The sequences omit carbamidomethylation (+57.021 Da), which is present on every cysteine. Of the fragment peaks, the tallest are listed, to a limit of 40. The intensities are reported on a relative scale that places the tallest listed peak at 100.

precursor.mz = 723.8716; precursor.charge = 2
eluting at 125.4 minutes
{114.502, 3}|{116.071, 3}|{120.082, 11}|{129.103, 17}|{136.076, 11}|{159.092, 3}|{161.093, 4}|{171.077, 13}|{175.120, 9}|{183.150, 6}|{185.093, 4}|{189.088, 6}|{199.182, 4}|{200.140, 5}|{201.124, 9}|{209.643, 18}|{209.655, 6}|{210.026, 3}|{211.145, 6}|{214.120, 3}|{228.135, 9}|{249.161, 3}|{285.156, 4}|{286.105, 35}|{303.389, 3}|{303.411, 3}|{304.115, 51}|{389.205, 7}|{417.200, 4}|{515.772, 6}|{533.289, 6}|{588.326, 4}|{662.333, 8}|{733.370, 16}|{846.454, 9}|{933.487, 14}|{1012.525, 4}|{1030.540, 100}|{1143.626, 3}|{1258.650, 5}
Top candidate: STDLPSLAENMLR 0.99
Molecular formula: C60H103N17O22S
Theoretical neutral mass: 1445.7184 Da
Intensity explained: 74%
From protein: GH19483p (Dmel\CG9581, Q9W5W7)
Species: Drosophila melanogaster
Measured neutral mass: 1445.729 Da
Order taken from the database: S1-T2, N10-L12
Interpreted peaks: y1 at 175.120 | y4 at 533.289 | y5 at 662.333 | y6 at 733.370 | y7 at 846.454 | y8 at 933.487 | y9 at 1030.540 | y9++ at 515.772 | y10 at 1143.626 | y11 at 1258.650 | b2 at 189.088 | b3 at 304.115 | b4 at 417.200 | y9-H2O at 1012.525 | b2-H2O at 171.077 | b3-H2O at 286.105 | a2 at 161.093 | a4 at 389.205 | internal LP-CO at 183.150 | internal PS at 185.093 | internal SL at 201.124 | internal LP at 211.145

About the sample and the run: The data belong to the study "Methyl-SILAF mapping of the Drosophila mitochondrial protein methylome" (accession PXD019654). The sample derives from Drosophila melanogaster. The peptides result from digestion with trypsin. The fragmentation method was HCD.